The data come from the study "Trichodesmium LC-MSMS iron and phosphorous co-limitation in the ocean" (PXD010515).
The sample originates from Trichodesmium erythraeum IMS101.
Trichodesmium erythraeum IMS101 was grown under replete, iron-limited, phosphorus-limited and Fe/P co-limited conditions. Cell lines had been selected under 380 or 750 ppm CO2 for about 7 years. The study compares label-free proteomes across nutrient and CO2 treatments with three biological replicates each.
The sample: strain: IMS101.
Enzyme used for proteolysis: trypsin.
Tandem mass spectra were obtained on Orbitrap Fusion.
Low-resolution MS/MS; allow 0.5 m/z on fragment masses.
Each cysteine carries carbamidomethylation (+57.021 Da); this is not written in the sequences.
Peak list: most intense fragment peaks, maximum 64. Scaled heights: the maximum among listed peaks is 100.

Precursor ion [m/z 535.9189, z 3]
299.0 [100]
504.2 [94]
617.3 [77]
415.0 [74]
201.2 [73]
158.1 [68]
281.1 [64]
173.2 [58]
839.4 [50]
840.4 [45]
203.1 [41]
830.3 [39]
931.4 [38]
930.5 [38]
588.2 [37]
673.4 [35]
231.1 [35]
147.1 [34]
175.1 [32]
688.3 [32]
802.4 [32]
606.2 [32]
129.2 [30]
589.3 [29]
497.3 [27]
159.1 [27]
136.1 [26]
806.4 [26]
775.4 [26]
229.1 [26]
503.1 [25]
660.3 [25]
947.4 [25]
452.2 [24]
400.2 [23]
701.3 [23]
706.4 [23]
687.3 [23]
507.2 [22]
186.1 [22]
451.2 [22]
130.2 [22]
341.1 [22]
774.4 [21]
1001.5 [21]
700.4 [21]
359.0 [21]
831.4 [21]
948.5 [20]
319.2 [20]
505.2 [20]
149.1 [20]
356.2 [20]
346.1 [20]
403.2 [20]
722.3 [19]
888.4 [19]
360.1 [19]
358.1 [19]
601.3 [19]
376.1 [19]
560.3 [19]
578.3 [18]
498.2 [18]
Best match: TEDMEVVNAIGQGDK
Confidence: 99%
Alternatives: nothing close
Modifications: none
Molecular formula: C65H108N18O27S
Monoisotopic mass: 1604.7352 Da
Explained intensity: 26%
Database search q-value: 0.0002
Protein match: Peptidyl-prolyl cis-trans isomerase (Tery_0301, Q119P4)
Protein positions: 117-131
Species: Trichodesmium erythraeum
Precursor neutral mass: 1604.735 Da
Order not shown by the fragments: T1-E2, M4-E5, N8-A9, G11-Q12, G13-D14
Peak annotations: 147.1 (y1), 319.2 (y3), 504.2 (y5), 617.3 (y6), 802.4 (y8), 451.2 (y9++), 231.1 (b2), 346.1 (b3), 606.2 (b5), 403.2 (b7++), 588.2 (b5-H2O), 687.3 (b6-H2O), 203.1 (a2), 688.3 (y7 or y13++), 505.2 (y5 13C)